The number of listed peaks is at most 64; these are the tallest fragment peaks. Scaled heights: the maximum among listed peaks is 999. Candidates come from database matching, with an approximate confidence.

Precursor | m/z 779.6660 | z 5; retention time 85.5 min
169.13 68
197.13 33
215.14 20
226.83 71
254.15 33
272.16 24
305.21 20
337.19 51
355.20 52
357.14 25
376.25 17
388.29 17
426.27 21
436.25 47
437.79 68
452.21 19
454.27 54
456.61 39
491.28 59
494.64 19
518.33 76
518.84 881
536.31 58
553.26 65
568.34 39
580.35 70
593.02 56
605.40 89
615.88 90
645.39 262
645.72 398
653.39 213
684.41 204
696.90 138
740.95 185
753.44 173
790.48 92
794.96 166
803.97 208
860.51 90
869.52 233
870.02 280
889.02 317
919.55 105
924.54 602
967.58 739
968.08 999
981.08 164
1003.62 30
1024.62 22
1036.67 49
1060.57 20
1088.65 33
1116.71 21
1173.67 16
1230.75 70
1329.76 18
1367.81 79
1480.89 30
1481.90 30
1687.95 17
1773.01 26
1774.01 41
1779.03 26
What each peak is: 169.13 int PV-CO; 197.13 int PV; 215.14 int LT; 254.15 int PVG; 272.16 int TLG; 305.21 intact tag; 355.20 int PVGT; 357.14 int PGN[Deamidated]S; 376.25 b1; 437.79 y5^2; 454.27 int PVGTV; 456.61 y9^3; 491.28 b2; 518.84 b4^2; 605.40 y3; 615.88 y8^2; 645.39 y15^3; 645.72 y15^3 13C; 653.39 b7^2; 684.41 y9^2; 696.90 b8^2; 740.95 y10^2; 753.44 b9^2; 790.48 y11^2; 794.96 b10-H2O^2; 803.97 b10^2; 860.51 b11^2; 869.52 y13^2; 870.02 y13^2 13C; 889.02 b12^2; 924.54 b13^2; 967.58 y15^2; 968.08 y15^2 13C; 981.08 b14^2; 1003.62 y6; 1036.67 b4; 1116.71 y7; 1230.75 y8; 1367.81 y9; 1480.89 y10; 1481.90 y10 13C
Proposed sequence: [TMTpro]-ADIK[TMTpro]PGN[Deamidated]SLTLGAIPVGTVIHNIELRPGK[TMTpro], high, 95%
Calculated monoisotopic mass: 3893.2924 Da
Error: +0.3 ppm
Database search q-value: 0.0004

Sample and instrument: Protein cleavage by trypsin. The instrument used was Orbitrap Fusion Lumos.